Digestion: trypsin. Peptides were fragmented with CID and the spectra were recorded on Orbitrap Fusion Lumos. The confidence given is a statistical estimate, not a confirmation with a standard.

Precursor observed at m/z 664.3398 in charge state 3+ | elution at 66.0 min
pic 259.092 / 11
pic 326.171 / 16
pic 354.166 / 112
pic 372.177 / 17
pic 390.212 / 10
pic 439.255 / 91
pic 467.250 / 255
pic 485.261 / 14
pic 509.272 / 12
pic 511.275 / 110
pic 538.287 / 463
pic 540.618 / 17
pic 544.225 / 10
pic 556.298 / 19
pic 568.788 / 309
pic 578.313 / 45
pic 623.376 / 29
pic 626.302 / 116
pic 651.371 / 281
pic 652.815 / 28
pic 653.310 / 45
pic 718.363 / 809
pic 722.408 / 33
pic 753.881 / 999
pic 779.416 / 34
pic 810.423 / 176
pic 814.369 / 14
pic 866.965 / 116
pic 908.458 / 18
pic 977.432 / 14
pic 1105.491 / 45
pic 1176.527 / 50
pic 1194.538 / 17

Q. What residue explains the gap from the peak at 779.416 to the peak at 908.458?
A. The gap comes to 129.042. The residue that fits is glutamate (E), residue mass 129.043.

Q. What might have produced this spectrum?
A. {"EELLAIADDLENRYQAK": 0.99}

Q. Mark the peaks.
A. 259.092 b2; 354.166 b3-H2O; 372.177 b3; 390.212 y6^2; 467.250 b4-H2O; 485.261 b4; 509.272 y4; 511.275 y8^2; 538.287 b5-H2O; 540.618 y14^3; 556.298 b5; 568.788 y9^2; 578.313 y15^3; 626.302 y10^2; 651.371 b6-H2O; 652.815 y11-H2O^2; 653.310 y11-NH3^2; 718.363 y12^2; 722.408 b7-H2O; 753.881 y13^2; 779.416 y6; 810.423 y14^2; 866.965 y15^2; 908.458 y7